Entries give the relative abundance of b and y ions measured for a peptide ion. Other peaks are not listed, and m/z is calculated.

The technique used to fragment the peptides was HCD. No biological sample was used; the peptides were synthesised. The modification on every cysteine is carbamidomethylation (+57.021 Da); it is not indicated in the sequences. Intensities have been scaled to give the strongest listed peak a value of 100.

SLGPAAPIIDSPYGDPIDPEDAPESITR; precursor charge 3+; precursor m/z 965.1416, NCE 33
175.119|38 <y1>
201.123|14 <b2>
276.167|10 <y2>
426.235|18 <b5>
497.272|14 <b6>
557.772|11 <y10^2>
702.378|53 <y6>
707.409|11 <b8>
773.415|46 <y7>
820.493|9 <b9>
888.442|16 <y8>
1017.485|11 <y9>
1114.537|100 <y10>
1229.564|30 <y11>

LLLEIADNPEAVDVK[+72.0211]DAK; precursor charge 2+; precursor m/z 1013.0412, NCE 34
147.113|11 <y1>
218.150|19 <y2>
227.175|100 <b2>
333.177|21 <y3>
340.259|38 <b3>
469.302|55 <b4>
533.293|49 <y4>
572.298|4 <y10^2>
582.386|8 <b5>
632.361|37 <y5>
747.388|51 <y6>
768.450|3 <b7>
846.457|18 <y7>
917.494|29 <y8>
1046.536|8 <y9>
1143.589|97 <y10>
1257.632|23 <y11>
1372.659|23 <y12>
1443.696|32 <y13>
1556.780|12 <y14>
1685.823|5 <y15>

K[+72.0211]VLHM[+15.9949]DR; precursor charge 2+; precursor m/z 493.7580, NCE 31
175.119|40 <y1>
287.624|16 <y4^2>
290.146|9 <y2>
300.192|60 <b2>
344.166|34 <y5^2>
349.189|1 <b5^2>
393.700|10 <y6^2>
406.702|1 <b6^2>
413.276|20 <b3>
437.181|22 <y3>
550.335|7 <b4>
574.240|52 <y4>
687.324|100 <y5>
697.370|2 <b5>
786.393|19 <y6>
812.397|4 <b6>

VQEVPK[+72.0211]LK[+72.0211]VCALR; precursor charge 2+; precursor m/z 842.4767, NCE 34
175.119|35 <y1>
228.134|83 <b2>
288.203|8 <y2>
357.177|100 <b3>
359.240|5 <y3>
456.245|14 <b4>

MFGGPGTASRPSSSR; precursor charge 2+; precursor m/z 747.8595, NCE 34
175.119|51 <y1>
262.151|9 <y2>
279.116|26 <b2>
336.138|17 <b3>
349.183|6 <y3>
388.704|2 <y7^2>
393.159|11 <b4>
424.223|4 <y8^2>
436.215|5 <y4>
474.746|3 <y9^2>
503.257|4 <y10^2>
533.268|100 <y5>
547.233|2 <b6>
551.784|26 <y11^2>
580.294|18 <y12^2>
608.805|37 <y13^2>
648.281|3 <b7>
682.339|29 <y14^2>
689.369|2 <y6>
719.318|3 <b8>
776.401|3 <y7>
847.438|4 <y8>
948.486|2 <y9>
962.451|33 <b10>
1005.507|3 <y10>
1059.504|2 <b11>
1102.560|6 <y11>
1146.536|3 <b12>
1159.581|2 <y12>
1216.603|8 <y13>
1233.568|4 <b13>
1320.600|17 <b14>

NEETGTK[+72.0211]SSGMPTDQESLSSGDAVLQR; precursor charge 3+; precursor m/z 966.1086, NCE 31
175.119|48 <y1>
244.093|36 <b2>
303.178|22 <y2>
351.201|5 <y6^2>
373.135|16 <b3>
416.262|54 <y3>
474.183|17 <b4>
515.330|24 <y4>
531.205|2 <b5>
566.801|4 <y11^2>
586.367|40 <y5>
701.394|8 <y6>
754.315|20 <b14^2>
758.416|41 <y7>
803.389|17 <y15^2>
832.368|6 <b7>
845.448|42 <y8>
851.916|27 <y16^2>
917.436|10 <y17^2>
919.400|4 <b8>
932.480|100 <y9>
945.947|1 <y18^2>
1045.564|31 <y10>
1132.596|31 <y11>
1191.498|3 <b23^2>
1194.494|8 <b11>
1261.638|9 <y12>
1291.547|2 <b12>
1389.697|2 <y13>
1504.724|8 <y14>
1702.824|7 <y16>

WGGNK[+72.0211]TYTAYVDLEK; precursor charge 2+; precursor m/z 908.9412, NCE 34
147.113|36 <y1>
244.108|20 <b2>
276.155|32 <y2>
301.130|28 <b3>
389.239|53 <y3>
415.172|35 <b4>
504.266|95 <y4>
603.335|50 <y5>
615.289|21 <b5>
766.398|66 <y6>
837.435|49 <y7>
938.483|73 <y8>
1101.546|89 <y9>
1202.594|100 <y10>
1402.710|24 <y11>
1630.796|19 <y14>

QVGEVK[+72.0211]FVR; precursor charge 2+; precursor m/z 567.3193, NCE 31
175.119|55 <y1>
228.134|13 <b2>
274.187|18 <y2>
285.156|6 <b3>
360.724|9 <y5^2>
421.256|35 <y3>
425.245|2 <y6^2>
480.263|1 <b8^2>
503.290|4 <y8^2>
513.267|4 <b5>
621.372|50 <y4>
713.383|1 <b6>
720.440|39 <y5>
849.483|7 <y6>
906.504|100 <y7>
959.520|1 <b8>
1005.573|10 <y8>

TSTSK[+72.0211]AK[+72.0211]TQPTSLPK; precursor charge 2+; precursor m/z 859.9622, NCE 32
147.113|8 <y1>
189.087|13 <b2>
244.166|100 <y2>
290.135|2 <b3>
357.250|11 <y3>
377.167|3 <b4>
444.282|9 <y4>
536.306|1 <y9^2>
545.329|2 <y5>
577.283|8 <b5>
642.382|64 <y6>
648.320|3 <b6>
671.882|4 <y11^2>
715.398|2 <y12^2>
738.383|1 <b13^2>
770.441|11 <y7>
786.909|1 <b14^2>
809.438|1 <y14^2>
848.436|4 <b7>
871.488|45 <y8>
949.484|1 <b8>
1071.604|38 <y9>
1077.542|4 <b9>
1142.642|50 <y10>
1174.595|1 <b10>
1275.643|1 <b11>
1342.758|10 <y11>
1429.790|10 <y12>
1475.759|1 <b13>
1530.837|2 <y13>
1617.869|3 <y14>

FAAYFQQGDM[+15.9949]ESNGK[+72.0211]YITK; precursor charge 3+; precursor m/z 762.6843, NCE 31
147.113|37 <y1>
219.113|100 <b2>
248.160|65 <y2>
290.150|72 <b3>
361.245|32 <y3>
362.716|1 <y5^2>
391.226|1 <y6^2>
448.248|4 <y7^2>
453.213|19 <b4>
491.764|2 <y8^2>
524.308|28 <y4>
600.282|7 <b5>
629.803|6 <y10^2>
724.424|11 <y5>
728.340|10 <b6>
779.856|3 <y13^2>
781.445|30 <y6>
856.399|6 <b7>
895.488|27 <y7>
913.420|1 <b8>
917.420|1 <y15^2>
982.520|29 <y8>
1028.447|9 <b9>
1034.470|1 <y17^2>
1070.470|1 <b18^2>
1111.563|16 <y9>
1175.483|2 <b10>
1258.598|6 <y10>
1304.525|1 <b11>
1373.625|1 <y11>
1391.557|1 <b12>
1430.647|6 <y12>
1558.705|1 <y13>
1562.622|1 <b14>
1762.738|1 <b15>

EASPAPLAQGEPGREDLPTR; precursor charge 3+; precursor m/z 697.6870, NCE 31
175.119|27 <y1>
288.119|6 <b3>
373.219|12 <y3>
385.172|4 <b4>
486.303|25 <y4>
520.778|12 <y9^2>
601.330|1 <y5>
613.810|5 <y11^2>
666.346|3 <b7>
677.839|16 <y12^2>
713.358|29 <y13^2>
730.373|1 <y6>
737.383|1 <b8>
769.900|11 <y14^2>
818.426|100 <y15^2>
853.945|17 <y16^2>
902.471|69 <y17^2>
908.447|1 <b18^2>
922.463|5 <b10>
945.987|18 <y18^2>
981.506|3 <y19^2>
1040.548|1 <y9>

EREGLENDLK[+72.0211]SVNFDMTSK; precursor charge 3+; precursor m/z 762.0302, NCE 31
147.113|19 <y1>
168.100|1 <y3^2>
234.145|30 <y2>
286.151|10 <b2>
293.153|1 <b5^2>
335.193|24 <y3>
357.674|1 <b6^2>
364.668|1 <y6^2>
414.696|3 <b7^2>
421.689|3 <y7^2>
466.233|26 <y4>
472.209|20 <b8^2>
472.215|20 <b4>
528.751|1 <b9^2>
581.260|21 <y5>
585.299|17 <b5>
614.798|15 <y10^2>
628.810|5 <b10^2>
672.326|6 <b11^2>
714.342|15 <b6>
721.860|1 <b12^2>
728.328|26 <y6>
828.385|12 <b7>
842.371|60 <y7>
850.396|1 <y14^2>
906.938|4 <y15^2>
941.440|31 <y8>
943.412|100 <b8>
1028.472|94 <y9>
1056.496|47 <b9>
1228.588|43 <y10>
1256.612|7 <b10>
1341.672|2 <y11>
1343.644|2 <b11>
1442.712|2 <b12>
1456.699|1 <y12>